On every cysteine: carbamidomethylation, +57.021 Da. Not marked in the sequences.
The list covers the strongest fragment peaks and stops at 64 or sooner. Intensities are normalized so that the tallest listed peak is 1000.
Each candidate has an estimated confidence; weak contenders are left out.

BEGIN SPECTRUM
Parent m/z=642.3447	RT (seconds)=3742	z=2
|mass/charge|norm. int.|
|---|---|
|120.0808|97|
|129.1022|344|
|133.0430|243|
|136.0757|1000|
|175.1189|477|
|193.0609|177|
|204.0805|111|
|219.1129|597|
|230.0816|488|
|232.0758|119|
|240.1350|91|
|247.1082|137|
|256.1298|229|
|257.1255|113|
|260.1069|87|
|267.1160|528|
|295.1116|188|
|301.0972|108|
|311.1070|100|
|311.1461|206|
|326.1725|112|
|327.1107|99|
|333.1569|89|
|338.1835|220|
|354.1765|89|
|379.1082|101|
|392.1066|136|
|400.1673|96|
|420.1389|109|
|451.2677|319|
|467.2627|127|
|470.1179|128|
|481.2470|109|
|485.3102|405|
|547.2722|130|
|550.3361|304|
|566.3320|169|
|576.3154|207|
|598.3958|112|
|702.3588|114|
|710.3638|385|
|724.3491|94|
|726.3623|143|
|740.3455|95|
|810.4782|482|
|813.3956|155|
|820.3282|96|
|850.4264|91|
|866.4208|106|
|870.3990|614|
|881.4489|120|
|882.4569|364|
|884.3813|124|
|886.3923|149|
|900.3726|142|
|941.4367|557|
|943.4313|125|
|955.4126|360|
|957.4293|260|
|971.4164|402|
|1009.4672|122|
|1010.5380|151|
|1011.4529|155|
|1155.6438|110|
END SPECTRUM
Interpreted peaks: [(485.3102, "y4"), (598.3958, "y5"), (810.4782, "y7"), (1010.5380, "y9"), (129.1022, "y1-18"), (256.1298, "b3-18")]
Sequence: SSVAEPDLPLQK
P(correct): 0.65
Measured neutral mass: 1282.675 Da

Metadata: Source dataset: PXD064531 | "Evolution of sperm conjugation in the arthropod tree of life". Conditions of this sample: organism: Cuerna striata; material: spermatostyles (pooled from several males); extract: SDS-PAGE gel slice, in-gel tryptic digest; fraction: gel slice 3. For digestion, trypsin was used. What were the spectra measured on? Orbitrap Fusion Lumos.